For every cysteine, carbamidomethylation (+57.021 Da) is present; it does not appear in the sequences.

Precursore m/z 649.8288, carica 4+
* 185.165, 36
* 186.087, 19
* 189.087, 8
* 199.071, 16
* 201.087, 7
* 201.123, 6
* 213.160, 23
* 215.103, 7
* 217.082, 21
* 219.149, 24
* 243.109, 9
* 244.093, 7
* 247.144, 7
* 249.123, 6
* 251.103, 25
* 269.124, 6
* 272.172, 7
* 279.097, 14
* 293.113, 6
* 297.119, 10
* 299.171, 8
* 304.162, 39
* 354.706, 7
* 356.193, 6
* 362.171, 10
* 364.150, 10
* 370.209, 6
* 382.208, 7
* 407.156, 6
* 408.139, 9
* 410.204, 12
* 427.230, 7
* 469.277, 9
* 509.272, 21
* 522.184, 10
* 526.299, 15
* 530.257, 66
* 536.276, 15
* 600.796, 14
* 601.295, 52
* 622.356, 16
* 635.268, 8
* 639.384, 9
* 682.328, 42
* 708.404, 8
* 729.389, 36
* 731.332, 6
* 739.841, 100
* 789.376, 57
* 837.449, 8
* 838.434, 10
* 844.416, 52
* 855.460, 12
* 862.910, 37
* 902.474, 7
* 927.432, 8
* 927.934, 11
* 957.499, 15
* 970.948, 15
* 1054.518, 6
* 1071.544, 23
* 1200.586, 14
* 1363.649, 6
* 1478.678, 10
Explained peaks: y2 +ER = 304.162, y4 +PE = 530.257, y5 +A = 601.295, y6 +K = 729.389, y7 +D = 844.416, y8 +I = 957.499, y9 +N = 1071.544, y9^2+ = 536.276, b2 +VL = 213.160, y6-18^2+ = 356.193, y9-17 = 1054.518, a2 = 185.165, int FVD = 362.171
Sequence: VLSDVGLSNFVDYDNIDKAPEER picked at isotope +1 (strong)
Mods: none
Chemical formula: C113H175N29O41
Theoretical neutral mass: 2594.2500 Da
Explained intensity: 34%
Cleavages seen: 8 of 22
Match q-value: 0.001
Protein's organism: Tepidanaerobacter acetatoxydans
Precursor neutral mass: 2595.286 Da (M+1 peak)

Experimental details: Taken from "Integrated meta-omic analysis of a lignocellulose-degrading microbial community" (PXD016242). The sample: organism: SEM1b microbial consortium (Ruminiclostridium thermocellum, Coprothermobacter proteolyticus, Methanothermobacter thermautotrophicus and others); material: cells from culture; medium: spruce cellulose medium; time: 23 h. The protease here was trypsin. The spectra come from Q Exactive, and fragmentation was by HCD.